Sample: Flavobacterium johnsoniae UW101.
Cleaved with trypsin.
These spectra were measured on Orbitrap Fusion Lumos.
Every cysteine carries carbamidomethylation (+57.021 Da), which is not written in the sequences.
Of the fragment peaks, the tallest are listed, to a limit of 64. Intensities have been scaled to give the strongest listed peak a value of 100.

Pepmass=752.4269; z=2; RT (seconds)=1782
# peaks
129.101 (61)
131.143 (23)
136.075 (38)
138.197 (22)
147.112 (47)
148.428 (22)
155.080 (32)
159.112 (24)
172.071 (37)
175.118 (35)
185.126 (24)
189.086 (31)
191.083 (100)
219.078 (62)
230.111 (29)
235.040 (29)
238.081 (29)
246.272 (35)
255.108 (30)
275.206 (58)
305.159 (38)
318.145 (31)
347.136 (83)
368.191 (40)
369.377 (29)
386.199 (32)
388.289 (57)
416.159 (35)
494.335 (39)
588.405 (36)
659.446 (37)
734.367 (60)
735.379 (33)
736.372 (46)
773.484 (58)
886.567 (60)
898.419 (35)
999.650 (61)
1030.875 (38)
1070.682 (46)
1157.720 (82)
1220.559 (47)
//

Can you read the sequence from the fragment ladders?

The precursor at m/z 752.4269, charge 2+, has a neutral mass of 1502.839 Da.

Series: y; read from: C-terminus; start: water plus a proton (19.018):
y1 147.112: +128.094 = K
y2 275.206: +128.094 = K
y3 388.289: +113.083 = L/I
y5 588.405: +200.116 = a gap that could be L/I + S, or T + V
y6 659.446: +71.041 = A
y7 773.484: +114.038 = N
y8 886.567: +113.083 = L/I
y9 999.650: +113.083 = L/I
y10 1070.682: +71.032 = A
y11 1157.720: +87.038 = S
Last y ion to whole peptide (MH+): 346.13 = a gap that could be C(+57.02) + W

From the N-terminus, the b series, with one proton (1.007) as its origin:
b2 219.078: +218.071 = a gap that could be A + M(+15.99), or M + S
b3 347.136: +128.058 = Q

Result: <218.071>QSALLNA<200.116>LKK, incomplete where a mass is shown. Any L could be I.

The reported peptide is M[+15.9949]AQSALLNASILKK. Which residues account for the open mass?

The gap of 218.071 is M[+15.9949]A, calculated 218.073.
The gap of 200.116 is SI, calculated 200.116.
Its calculated mass is 1502.849 Da, and the precursor gives 1502.839.

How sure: almost certain, 99%
Annotation:
y1-H2O: 129.101
y1: 147.112
b2-CH4SO: 155.080
internal AL: 185.126
a2: 191.083
b2: 219.078
y2: 275.206
b3: 347.136
internal LNAS: 386.199
y3: 388.289
b4-H2O: 416.159
y5: 588.405
y6: 659.446
y7: 773.484
y8: 886.567
y9: 999.650
y10: 1070.682
y11: 1157.720